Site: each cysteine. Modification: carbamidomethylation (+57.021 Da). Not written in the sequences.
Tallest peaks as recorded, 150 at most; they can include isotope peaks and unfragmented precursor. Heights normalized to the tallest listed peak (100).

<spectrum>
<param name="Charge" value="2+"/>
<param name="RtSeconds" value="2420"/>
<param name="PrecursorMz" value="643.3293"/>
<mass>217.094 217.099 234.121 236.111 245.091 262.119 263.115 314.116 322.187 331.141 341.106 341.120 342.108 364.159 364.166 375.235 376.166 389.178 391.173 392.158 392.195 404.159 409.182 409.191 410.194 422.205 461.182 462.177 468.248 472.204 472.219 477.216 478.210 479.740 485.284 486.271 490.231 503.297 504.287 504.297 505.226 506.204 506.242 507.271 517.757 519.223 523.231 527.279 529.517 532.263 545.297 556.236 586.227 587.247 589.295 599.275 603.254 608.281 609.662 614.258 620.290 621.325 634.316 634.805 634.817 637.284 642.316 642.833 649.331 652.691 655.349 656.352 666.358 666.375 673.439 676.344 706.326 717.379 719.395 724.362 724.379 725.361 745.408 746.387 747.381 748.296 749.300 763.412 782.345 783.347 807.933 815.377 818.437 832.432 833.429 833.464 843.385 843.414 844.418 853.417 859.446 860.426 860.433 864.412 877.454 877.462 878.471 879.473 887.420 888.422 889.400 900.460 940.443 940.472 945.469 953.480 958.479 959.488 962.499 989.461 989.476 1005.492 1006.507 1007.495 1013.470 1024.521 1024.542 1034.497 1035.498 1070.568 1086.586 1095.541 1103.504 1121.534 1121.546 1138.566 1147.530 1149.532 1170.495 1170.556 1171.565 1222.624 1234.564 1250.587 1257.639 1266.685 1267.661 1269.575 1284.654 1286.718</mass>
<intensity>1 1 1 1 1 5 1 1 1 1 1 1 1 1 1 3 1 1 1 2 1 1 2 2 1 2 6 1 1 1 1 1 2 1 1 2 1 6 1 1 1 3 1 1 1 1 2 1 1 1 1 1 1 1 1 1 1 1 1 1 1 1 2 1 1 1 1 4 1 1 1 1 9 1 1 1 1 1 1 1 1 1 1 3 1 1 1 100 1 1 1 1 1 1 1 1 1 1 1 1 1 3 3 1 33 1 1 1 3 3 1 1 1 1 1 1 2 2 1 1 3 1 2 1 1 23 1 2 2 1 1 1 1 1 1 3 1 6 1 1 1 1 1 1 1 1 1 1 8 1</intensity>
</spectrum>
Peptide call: FNFNPYQTVR
Estimated confidence: 90%
PTMs: none | Chemical formula: C60H84N16O16 | Calculated monoisotopic mass: 1284.6251 Da | Precursor error: +14.7 ppm | Matched intensity: 65% | Bonds covered: 7 of 9 | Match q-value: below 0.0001 | Observed mass: 1284.644 Da
Fragment ions: 234.121 (a2); 245.091 (b2-NH3); 262.119 (b2); 375.235 (y3); 391.173 (b3-H2O); 392.158 (b3-NH3); 409.191 (b3); 485.284 (y4-H2O); 486.271 (y4-NH3); 490.231 (int. PYQT); 503.297 (y4); 504.297 (y4 isotope); 506.204 (b4-NH3); 523.231 (b4); 589.295 (int. PYQTV); 603.254 (b5-NH3); 620.290 (b5); 634.316 (precursor-H2O^2+); 634.805 (precursor-NH3^2+); 634.817 (precursor-H2O^2+ isotope); 649.331 (y5-NH3); 666.358 (y5); 746.387 (y6-NH3); 763.412 (y6); 859.446 (y7-H2O); 860.426 (y7-NH3); 877.454 (y7); 1006.507 (y8-H2O); 1007.495 (y8-NH3); 1024.521 (y8); 1121.534 (y9-NH3); 1138.566 (y9)

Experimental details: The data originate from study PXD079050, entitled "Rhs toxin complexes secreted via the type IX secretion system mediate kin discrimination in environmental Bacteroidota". organism=Chryseobacterium nematophagum. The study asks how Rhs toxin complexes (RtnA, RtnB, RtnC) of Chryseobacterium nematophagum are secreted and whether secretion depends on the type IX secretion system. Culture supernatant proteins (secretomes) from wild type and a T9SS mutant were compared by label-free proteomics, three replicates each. Experimental condition: material: culture supernatant (secreted proteins); time: overnight culture; extract: TCA precipitation. The protease used was trypsin. Which instrument? timsTOF HT.